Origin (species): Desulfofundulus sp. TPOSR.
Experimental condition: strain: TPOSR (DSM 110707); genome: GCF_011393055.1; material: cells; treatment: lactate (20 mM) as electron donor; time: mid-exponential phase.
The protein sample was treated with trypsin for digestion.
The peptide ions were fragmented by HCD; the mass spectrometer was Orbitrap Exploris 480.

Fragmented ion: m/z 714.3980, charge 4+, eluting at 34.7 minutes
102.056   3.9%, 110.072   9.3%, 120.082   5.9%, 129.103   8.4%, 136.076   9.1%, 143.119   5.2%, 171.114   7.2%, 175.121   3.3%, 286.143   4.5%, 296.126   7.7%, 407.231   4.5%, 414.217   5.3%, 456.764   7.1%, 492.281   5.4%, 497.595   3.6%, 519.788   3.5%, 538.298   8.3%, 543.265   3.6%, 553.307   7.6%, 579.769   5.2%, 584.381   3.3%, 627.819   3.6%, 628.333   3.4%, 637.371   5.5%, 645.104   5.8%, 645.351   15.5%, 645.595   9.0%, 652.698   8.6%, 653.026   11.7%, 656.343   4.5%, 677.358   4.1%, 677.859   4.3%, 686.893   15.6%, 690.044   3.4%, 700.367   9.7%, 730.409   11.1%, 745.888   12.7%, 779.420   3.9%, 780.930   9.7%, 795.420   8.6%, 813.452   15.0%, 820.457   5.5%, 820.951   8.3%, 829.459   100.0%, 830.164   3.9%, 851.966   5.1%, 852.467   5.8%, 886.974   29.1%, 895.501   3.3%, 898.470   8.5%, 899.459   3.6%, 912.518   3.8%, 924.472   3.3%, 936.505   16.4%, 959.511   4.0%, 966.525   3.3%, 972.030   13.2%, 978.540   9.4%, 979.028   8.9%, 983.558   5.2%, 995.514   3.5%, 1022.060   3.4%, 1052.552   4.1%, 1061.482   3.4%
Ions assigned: 175.121 y1, 686.893 y13++, 730.409 y14++, 780.930 y15++, 829.459 y16++, 553.307 y16+++, 886.974 y17++, 936.505 y18++, 972.030 y19++, 700.367 b7, 813.452 b8, 407.231 b8++, 912.518 b9, 456.764 b9++, 983.558 b10, 492.281 b10++, 820.457 y16-H2O++, 820.951 y16-NH3++, 895.501 b9-NH3, 966.525 b10-NH3, 143.119 internal GI-CO, 171.114 internal GI, 286.143 internal AVD, 102.056 imm. E, 120.082 imm. F
Leading candidate: QKGETVGIVAVDPTSPFTGGALLGDRIR
Estimated probability: 90%
Mods: none
Monoisotopic mass: 2853.5349 Da
Share of listed intensity explained: 56%
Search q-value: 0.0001
From protein: LAO/AO transport system kinase (SAMN02745219_00931, A0A1M6DIX7)